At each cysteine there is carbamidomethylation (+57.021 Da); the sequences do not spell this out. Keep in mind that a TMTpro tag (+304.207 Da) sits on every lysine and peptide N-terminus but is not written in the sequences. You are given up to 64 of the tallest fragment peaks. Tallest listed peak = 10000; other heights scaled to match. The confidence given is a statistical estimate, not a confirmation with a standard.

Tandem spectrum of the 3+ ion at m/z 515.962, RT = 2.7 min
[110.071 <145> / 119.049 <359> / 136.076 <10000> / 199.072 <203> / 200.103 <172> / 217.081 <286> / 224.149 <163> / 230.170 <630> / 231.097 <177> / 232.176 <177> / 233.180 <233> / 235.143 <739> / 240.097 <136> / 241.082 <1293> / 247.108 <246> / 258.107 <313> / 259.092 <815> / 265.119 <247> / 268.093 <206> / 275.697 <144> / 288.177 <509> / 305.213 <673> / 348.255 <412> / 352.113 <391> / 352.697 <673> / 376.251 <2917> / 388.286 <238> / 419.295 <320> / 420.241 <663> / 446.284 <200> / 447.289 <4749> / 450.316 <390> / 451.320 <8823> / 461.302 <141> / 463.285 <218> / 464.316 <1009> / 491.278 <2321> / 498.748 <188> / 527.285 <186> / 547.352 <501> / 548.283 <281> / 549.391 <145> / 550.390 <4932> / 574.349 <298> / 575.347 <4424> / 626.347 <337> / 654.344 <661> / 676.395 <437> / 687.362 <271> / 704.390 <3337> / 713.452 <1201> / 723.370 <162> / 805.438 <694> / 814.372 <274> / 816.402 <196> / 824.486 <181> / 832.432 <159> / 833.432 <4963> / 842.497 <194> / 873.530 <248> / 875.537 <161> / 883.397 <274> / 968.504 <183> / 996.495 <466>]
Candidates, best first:
#1 AAQEEYVK (prob. 0.99)
Formula: C57[13C]14H114N12[15N]4O21 | Calculated monoisotopic mass: 1544.8696 Da | Explained intensity: 79% | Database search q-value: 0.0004 | Species: Homo sapiens | Neutral mass: 1544.864 Da | Order taken from the database: none
Assigned peaks: 136.076: imm(Y), 200.103: AQ internal, 231.097: EE-CO internal, 240.097: QE-H2O internal, 241.082: EE-H2O internal, 258.107: QE internal, 259.092: EE internal, 275.697: y2++, 305.213: intact tag, 348.255: a1, 376.251: b1, 419.295: a2, 447.289: b2, 451.320: y1, 547.352: a3, 550.390: y2, 575.347: b3, 676.395: a4, 687.362: b4-NH3, 704.390: b4, 713.452: y3, 805.438: a5, 816.402: b5-NH3, 824.486: y4-H2O, 833.432: b5, 842.497: y4, 968.504: a6, 996.495: b6

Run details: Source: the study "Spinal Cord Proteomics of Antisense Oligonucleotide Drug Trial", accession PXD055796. The sample analysed here came from Homo sapiens. Sample conditions: run type: fraction series; material: spinal cord tissue; extract: high-pH reversed-phase peptide fraction; fraction: 58. The digest was prepared with trypsin. How were the spectra acquired? On Orbitrap Astral, using HCD.